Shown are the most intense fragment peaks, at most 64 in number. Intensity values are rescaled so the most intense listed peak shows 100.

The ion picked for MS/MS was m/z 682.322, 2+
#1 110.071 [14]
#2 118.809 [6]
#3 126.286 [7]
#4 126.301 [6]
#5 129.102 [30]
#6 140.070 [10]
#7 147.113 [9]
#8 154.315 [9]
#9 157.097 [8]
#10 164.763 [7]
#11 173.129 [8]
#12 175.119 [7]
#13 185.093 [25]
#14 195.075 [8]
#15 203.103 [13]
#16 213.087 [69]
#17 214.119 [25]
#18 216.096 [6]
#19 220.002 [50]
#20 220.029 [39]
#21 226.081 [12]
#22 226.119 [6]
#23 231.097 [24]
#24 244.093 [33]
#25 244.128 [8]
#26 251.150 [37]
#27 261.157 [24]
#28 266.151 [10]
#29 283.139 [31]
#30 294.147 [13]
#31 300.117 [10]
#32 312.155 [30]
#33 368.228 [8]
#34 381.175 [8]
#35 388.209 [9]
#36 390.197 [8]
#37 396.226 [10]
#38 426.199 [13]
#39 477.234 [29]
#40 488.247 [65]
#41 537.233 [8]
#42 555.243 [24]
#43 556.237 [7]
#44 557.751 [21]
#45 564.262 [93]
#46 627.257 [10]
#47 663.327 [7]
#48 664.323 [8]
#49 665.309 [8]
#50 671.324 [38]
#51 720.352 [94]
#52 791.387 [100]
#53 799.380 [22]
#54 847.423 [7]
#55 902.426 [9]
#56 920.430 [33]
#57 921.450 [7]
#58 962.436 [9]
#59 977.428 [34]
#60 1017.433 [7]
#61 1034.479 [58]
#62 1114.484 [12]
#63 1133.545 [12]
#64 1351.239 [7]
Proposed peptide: ETVNEAGVSSENK
Match confidence: very strong, 99%
Molecular formula: C54H90N16O25
Theoretical neutral mass: 1362.6263 Da
Matched intensity: 57%
Cleavages seen: 11 of 12
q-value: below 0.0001
Precursor neutral mass: 1362.629 Da
Order not fixed by the main ion series: E1-T2
Matched peaks: {"129.10": "y1-H2O", "147.11": "y1", "157.10": "GV internal", "203.10": "a2", "213.09": "b2-H2O", "214.12": "VN internal", "216.10": "NE-CO internal", "226.08": "NE-H2O internal", "231.10": "b2", "244.09": "NE internal", "244.13": "y2-NH3", "261.16": "y2", "312.16": "b3-H2O", "390.20": "y3", "426.20": "b4-H2O", "477.23": "y4", "555.24": "b5-H2O", "564.26": "y5", "627.26": "b6-NH3", "663.33": "y6", "720.35": "y7", "791.39": "y8", "902.43": "y9-H2O", "920.43": "y9", "1017.43": "y10-NH3", "1034.48": "y10", "1133.55": "y11"}
Probably mixed in: LHHWSTDPSER [z=2] - y1 175.12, b2 251.15, b3 388.21, y4 488.25, y8 977.43, y9 1114.48

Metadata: Material from Drosophila melanogaster was analysed. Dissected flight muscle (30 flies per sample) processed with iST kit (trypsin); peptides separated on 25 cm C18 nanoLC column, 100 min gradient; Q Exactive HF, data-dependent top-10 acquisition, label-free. Recorded for this sample: material: flight muscle. Digested with trypsin. Instrument = Q Exactive HF; fragmentation = HCD.